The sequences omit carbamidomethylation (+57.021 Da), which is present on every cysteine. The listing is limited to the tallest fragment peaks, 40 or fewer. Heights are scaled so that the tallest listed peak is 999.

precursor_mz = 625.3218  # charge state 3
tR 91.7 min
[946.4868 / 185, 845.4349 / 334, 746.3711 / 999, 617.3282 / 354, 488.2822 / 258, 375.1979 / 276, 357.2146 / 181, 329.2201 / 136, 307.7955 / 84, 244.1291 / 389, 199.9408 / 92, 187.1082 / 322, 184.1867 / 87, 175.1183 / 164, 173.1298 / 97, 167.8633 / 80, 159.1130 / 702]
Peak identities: y1 +R 175.1183, y3 +AE 375.1979, y4 +I 488.2822, y5 +E 617.3282, y6 +E 746.3711, y7 +V 845.4349, y8 +T 946.4868, b2 +SV 187.1082, b3 +G 244.1291, b4 +I 357.2146, a2 159.1130, a4 329.2201
Top candidate: SVGIISAGNETVEEIAER 0.99
Chemical formula: C78H132N22O31; Monoisotopic mass: 1872.9429 Da; Mass error: +0.4 ppm; Cleavages seen: 10 of 17; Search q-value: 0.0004; From protein: Sodium/potassium-transporting ATPase subunit alpha (BV898_08332, A0A1W0WQT0); Position in protein: 678-695; Species: Hypsibius exemplaris; Neutral mass: 1872.944 Da

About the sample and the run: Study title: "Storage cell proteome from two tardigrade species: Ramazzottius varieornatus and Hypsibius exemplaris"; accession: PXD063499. Species in the dataset: Ramazzottius varieornatus and Hypsibius exemplaris. Digested with trypsin. The measurements used Orbitrap Exploris 480 as the mass spectrometer and HCD for fragmentation.